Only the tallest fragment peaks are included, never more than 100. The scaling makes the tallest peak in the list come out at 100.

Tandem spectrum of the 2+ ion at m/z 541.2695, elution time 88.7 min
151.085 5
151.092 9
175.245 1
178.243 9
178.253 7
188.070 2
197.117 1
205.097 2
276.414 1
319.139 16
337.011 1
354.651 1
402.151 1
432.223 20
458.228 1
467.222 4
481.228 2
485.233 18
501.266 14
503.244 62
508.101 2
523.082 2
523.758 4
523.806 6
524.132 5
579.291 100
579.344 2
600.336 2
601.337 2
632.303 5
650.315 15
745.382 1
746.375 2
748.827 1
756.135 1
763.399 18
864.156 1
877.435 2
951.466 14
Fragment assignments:
ion	m/z
y1	205.097
y2	319.139
y3	432.223
b5-H2O	485.233
b5	503.244
y4	579.291
b6-H2O	632.303
b6	650.315
b7-H2O	745.382
b7-NH3	746.375
b7	763.399
b8	877.435
Assignment: TSNSIFINW (99%)
PTMs: none
Calculated monoisotopic mass: 1080.5240 Da
Precursor mass error: +0.4 ppm
Backbone bonds with an ion: 4 of 8
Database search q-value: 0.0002
Protein: Testis-expressed protein 10 (TEX10, Q9NXF1)
Location: 261-269
Species: Homo sapiens
Observed mass: 1080.524 Da
Stretches of unproven order: T1-I5

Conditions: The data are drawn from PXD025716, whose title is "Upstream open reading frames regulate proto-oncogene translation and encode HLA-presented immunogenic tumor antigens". The biological material was derived from Homo sapiens. Experimental condition: material: CD34-enriched hematopoietic progenitor cells from mobilized blood; clinical group: benign (no hematological malignancy); extract: HLA class I peptides (W6/32 immunoaffinity); method: nano-LC-MS/MS, Orbitrap Fusion Lumos, CID, positive. Digestion enzyme: none used. Fragmentation mode: CID.